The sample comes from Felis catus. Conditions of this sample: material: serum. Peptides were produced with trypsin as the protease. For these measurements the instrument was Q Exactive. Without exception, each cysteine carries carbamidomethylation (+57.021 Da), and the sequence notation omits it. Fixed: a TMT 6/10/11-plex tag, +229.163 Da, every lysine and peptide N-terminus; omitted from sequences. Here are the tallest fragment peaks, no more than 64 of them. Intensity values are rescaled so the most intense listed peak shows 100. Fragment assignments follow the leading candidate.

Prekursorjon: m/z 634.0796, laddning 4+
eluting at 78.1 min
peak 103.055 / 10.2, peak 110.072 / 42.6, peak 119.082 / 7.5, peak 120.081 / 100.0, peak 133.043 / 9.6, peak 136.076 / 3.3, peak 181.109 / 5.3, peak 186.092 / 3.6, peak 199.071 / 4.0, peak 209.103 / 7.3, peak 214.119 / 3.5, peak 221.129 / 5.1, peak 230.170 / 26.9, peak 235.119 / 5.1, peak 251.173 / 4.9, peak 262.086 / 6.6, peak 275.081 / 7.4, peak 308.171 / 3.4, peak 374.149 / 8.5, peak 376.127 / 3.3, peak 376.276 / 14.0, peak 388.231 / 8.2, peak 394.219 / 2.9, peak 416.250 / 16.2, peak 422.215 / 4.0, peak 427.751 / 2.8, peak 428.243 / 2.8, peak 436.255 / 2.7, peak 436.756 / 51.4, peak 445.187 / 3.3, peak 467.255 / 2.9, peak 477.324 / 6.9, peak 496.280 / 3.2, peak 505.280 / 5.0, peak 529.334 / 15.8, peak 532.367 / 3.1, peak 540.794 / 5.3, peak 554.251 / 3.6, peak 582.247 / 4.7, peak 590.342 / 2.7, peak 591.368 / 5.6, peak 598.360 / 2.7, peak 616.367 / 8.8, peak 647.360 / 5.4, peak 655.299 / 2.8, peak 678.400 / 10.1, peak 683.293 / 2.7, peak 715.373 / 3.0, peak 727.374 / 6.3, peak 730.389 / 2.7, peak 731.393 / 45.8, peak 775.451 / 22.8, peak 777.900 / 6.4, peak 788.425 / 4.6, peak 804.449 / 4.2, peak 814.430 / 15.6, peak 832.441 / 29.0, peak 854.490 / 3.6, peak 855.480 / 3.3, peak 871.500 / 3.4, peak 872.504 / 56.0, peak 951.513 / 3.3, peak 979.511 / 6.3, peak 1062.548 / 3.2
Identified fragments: 110.072 (imm. H); 120.081 (imm. F); 133.043 (imm. C(cam)); 181.109 (int AH-28); 209.103 (int AH); 214.119 (int NV); 230.170 (cleaved tag); 235.119 (int HP); 262.086 (int TC); 275.081 (int CN); 308.171 (int VAH); 374.149 (int CNV); 376.127 (int TCN); 376.276 (y1); 388.231 (y5(2+)); 416.250 (b1); 422.215 (int NVAH); 427.751 (y6-18(2+)); 428.243 (y6-17(2+)); 436.756 (y6(2+)); 445.187 (int CNVA); 477.324 (y2); 496.280 (y7-18(2+)); 505.280 (y7(2+)); 529.334 (b2); 590.342 (y9(2+)); 591.368 (y3); 598.360 (b3-18); 616.367 (b3); 647.360 (y10(2+)); 678.400 (y4); 727.374 (y11(2+)); 731.393 (b4); 775.451 (y5); 777.900 (y12(2+)); 804.449 (a5); 814.430 (b5-18); 832.441 (b5); 854.490 (y6-18); 855.480 (y6-17); 872.504 (y6); 951.513 (a6); 979.511 (b6); 1062.548 (b7-18)
Assignment: WLSDTFTCNVAHPPSNTK
Estimated confidence: confident
Monoisotopic mass: 2532.2837 Da | Precursor mass error: +2.2 ppm | Cleavages seen: 16 of 17 | Measured neutral mass: 2532.289 Da | Order not shown by the fragments: V10-A11